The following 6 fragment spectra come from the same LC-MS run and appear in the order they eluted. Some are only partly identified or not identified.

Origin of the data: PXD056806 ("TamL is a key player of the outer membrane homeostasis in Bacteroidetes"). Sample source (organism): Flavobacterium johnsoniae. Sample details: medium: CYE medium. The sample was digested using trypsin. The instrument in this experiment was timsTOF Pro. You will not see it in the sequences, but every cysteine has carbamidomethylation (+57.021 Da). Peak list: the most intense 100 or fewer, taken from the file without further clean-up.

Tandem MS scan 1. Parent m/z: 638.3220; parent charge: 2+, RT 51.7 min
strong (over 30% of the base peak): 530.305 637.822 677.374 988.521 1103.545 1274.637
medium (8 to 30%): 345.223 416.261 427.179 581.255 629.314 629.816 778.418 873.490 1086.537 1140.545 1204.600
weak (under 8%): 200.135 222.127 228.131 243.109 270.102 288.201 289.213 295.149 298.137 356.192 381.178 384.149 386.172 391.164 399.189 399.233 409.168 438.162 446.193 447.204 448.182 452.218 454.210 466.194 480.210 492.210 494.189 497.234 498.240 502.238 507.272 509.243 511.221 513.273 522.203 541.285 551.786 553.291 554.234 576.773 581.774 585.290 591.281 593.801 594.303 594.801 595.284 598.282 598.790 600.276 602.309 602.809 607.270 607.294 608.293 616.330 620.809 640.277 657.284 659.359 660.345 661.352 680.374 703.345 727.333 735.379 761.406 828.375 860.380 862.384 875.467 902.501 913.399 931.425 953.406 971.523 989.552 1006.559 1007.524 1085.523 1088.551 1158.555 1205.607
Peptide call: ATDN(-nh3)LTFNAGLR, fair, 75%
Fragment annotation:
y_6 677.374
y_10 1103.545
y_5 530.305
y_9 988.521
y_7 778.418
parent-NH3 2+ 629.816
y_11 1204.600
b_6-H2O 581.255
parent-H2O 2+ 629.314
y_4 416.261
y_10-NH3 1086.537
y_3 345.223
y_8-H2O 873.490
internal TDN(-nh3)L 427.179
y_6-NH3 660.345
y_5-NH3 513.273
b_9 931.425
y_10-H2O 1085.523
y_4-NH3 399.233
y_11-H2O 2+ 2nd isotope 594.801
y_6-NH3 isotope 661.352
b_5-H2O 480.210
internal NAGL 356.192
y_7-NH3 761.406
b_8 860.380
internal NAG 243.109
y_11-H2O 2+ 593.801
y_11-H2O 2+ isotope 594.303
y_2 288.201
y_11 isotope 1205.607
b_9-H2O 913.399

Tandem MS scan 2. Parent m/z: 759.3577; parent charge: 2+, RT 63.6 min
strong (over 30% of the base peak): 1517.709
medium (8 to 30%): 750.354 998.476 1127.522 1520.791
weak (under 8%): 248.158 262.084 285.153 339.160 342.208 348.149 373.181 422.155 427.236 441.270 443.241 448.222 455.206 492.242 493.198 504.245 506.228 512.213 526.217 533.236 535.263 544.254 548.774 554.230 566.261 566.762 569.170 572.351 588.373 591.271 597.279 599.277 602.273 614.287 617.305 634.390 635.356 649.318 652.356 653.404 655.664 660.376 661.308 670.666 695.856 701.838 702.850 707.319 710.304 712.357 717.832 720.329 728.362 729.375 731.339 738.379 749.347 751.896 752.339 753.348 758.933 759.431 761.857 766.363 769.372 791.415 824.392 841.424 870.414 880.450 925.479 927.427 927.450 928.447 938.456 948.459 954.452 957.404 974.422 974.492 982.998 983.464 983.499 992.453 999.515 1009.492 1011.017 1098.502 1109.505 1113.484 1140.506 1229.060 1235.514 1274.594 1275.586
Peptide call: DKFEASAGWFMTK, firm, 99%
Protein: Porin (SAMN05444388_101124, A0A1M5FVJ1)
Termini: one end was not made by the enzyme
Fragment annotation:
parent 1517.709
parent-H2O 2+ 750.354
y_9 998.476
y_10 1127.522
b_5 591.271
y_6 769.372
y_8 927.450
b_3-H2O 373.181
y_2 248.158
y_8 isotope 928.447
b_7 749.347
y_11 1274.594
y_6-NH3 752.339
y_6-NH3 isotope 753.348
y_10-H2O 1109.505
y_12 2+ 701.838
b_9 992.453
y_5 712.357
b_9-H2O 974.422
b_7-H2O 731.339

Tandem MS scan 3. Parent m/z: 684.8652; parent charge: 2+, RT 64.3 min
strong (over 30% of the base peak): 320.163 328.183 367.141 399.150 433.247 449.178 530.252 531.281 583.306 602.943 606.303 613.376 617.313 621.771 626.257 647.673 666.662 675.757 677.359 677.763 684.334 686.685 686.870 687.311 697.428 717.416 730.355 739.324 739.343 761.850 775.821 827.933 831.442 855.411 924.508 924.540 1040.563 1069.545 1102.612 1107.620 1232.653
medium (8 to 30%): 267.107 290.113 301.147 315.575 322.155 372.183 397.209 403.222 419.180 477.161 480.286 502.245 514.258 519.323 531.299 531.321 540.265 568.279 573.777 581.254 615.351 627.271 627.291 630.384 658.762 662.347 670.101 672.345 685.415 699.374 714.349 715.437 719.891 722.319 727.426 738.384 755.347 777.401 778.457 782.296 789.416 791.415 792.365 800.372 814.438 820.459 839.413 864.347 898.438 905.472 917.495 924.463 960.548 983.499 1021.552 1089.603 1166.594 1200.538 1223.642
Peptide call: unassigned

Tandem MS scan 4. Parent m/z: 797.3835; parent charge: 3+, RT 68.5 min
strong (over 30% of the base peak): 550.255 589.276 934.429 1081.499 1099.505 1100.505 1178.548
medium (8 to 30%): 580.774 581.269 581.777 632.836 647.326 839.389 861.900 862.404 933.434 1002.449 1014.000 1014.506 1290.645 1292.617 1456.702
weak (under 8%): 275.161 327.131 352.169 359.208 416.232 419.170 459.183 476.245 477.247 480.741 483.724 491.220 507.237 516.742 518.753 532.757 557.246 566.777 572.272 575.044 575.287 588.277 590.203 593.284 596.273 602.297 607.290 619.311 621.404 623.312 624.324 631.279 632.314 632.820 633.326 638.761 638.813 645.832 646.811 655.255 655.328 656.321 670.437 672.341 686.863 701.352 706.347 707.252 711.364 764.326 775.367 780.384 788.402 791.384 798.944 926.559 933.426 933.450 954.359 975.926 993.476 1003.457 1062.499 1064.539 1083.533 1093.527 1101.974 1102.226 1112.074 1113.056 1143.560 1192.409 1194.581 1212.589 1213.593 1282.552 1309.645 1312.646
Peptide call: GFTANKNEAFPIPYSEFNNTK at M+1, tentative, 55% or GFTANKN(deam)EAFPIPYSEFNNTK, speculative, 30%
Protein: Starch-binding associating with outer membrane (SAMN05444388_101373, A0A1M5GES7)
Fragment annotation for the first candidate:
y_9 1099.505
y_9 isotope 1100.505
y_9-H2O 1081.499
b_11 2+ 589.276
y_9 2+ 550.255
b_12 1290.645
b_11-NH3 2+ 580.774
y_12 1456.702
y_7 839.389
y_11-NH3 1292.617
y_8 1002.449
y_11 1309.645
b_12 2+ 645.832
parent-NH3 3+ 791.384
y_11-NH3 2+ 646.811
b_6 619.311
y_8 isotope 1003.457
y_4 476.245
b_6-NH3 602.297
y_11 2+ 655.328
y_10 isotope 1213.593
y_5 623.312
y_10 1212.589
b_10-H2O 1062.499
y_10-H2O 1194.581
b_5 491.220
b_9 933.450

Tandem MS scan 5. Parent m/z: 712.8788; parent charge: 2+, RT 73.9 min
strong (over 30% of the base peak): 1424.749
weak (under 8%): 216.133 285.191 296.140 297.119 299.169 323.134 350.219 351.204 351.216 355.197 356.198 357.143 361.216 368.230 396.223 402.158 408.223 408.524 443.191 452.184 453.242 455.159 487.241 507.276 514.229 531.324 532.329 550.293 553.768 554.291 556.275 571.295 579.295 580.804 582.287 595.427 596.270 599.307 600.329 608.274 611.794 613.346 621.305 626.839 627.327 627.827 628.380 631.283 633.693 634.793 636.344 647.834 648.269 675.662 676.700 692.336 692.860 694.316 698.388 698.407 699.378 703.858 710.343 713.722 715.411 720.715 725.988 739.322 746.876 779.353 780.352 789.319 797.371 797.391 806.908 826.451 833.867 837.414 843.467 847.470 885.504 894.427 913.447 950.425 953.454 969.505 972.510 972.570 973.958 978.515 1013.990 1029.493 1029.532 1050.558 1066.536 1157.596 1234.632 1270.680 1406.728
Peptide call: PGLQGEQSPGLSVR, good, 90%
Termini: one end was not made by the enzyme
Fragment annotation:
parent 1424.749
y_6 628.380
y_10 1029.532
y_8 843.467
b_4 396.223
y_11 1157.596
y_7 715.411
b_7 710.343
b_6 582.287
y_9 972.510
b_8 797.371
a_4 368.230
y_11 2+ 579.295
y_3 361.216
b_7-H2O 692.336
y_8-NH3 826.451
b_5 453.242
internal QGEQ 443.191
b_9 894.427
internal SPGL 355.197
y_5 531.324
a_6 554.291
y_7-NH3 698.388
y_12-H2O 2+ 626.839
internal GLQ 299.169
y_12-NH3 2+ isotope 627.827
y_12-NH3 2+ 627.327
y_5 isotope 532.329
y_12 1270.680

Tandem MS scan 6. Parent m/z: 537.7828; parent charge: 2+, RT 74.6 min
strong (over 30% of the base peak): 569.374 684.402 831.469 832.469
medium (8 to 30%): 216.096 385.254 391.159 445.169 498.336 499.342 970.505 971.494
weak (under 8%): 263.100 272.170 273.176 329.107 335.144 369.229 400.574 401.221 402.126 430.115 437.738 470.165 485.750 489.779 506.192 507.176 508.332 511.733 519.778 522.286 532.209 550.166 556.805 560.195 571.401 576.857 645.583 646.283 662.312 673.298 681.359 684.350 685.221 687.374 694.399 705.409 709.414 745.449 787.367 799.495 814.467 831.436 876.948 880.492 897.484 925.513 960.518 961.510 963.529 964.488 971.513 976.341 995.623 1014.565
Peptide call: NEFDAIIPR, firm, 99%
Protein: Probable alpha-L-glutamate ligase (SAMN05444388_105330, A0A1M5PDZ4)
Termini: one end was not made by the enzyme
Fragment annotation:
y_7 831.469
y_7 isotope 832.469
y_6 684.402
y_5 569.374
y_3 385.254
a_2 216.096
b_3 391.159
y_4 498.336
y_2 272.170
internal FD 263.100
b_5-NH3 560.195
y_8 960.518